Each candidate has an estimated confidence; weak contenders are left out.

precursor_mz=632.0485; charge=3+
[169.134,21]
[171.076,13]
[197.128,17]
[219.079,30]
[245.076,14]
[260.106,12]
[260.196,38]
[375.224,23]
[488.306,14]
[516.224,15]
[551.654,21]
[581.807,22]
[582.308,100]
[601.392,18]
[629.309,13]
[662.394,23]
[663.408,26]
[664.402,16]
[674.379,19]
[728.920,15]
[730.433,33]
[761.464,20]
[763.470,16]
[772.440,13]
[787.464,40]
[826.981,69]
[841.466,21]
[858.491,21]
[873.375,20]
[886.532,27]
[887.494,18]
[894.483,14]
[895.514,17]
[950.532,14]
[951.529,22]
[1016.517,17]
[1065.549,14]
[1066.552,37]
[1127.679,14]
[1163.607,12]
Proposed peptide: KLPVESIQIVLEELRK
Estimated confidence: 99%
Explained intensity: 26%
Backbone bonds with an ion: 8 of 15
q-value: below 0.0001
Interpreted peaks: y14³⁺ at 551.654 | y11²⁺ at 664.402 | y5 at 674.379 | y12²⁺ at 728.920 | y6 at 787.464 | y14²⁺ at 826.981 | y7 at 886.532 | b8 at 895.514 | y9 at 1127.679
Further peaks fit a co-eluting peptide: MQQQLDEYQELLDIK, 3+, precursor 631.98. Ions: b2 at 260.106 | y2 at 260.196 | y3 at 375.224 | y4 at 488.306 | b4 at 516.224 | y5 at 601.392 | b5 at 629.309 | y6 at 730.433 | y7 at 858.491 | b7 at 873.375

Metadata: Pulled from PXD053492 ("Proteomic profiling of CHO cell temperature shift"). The origin of the sample is Cricetulus griseus. Sample conditions: strain: CHO-K1 (monoclonal antibody producing); material: cells; medium: SFM-II; treatment: 37 °C (no shift). Cleavage enzyme: trypsin. Peptides were fragmented with HCD and the spectra were recorded on Orbitrap Eclipse.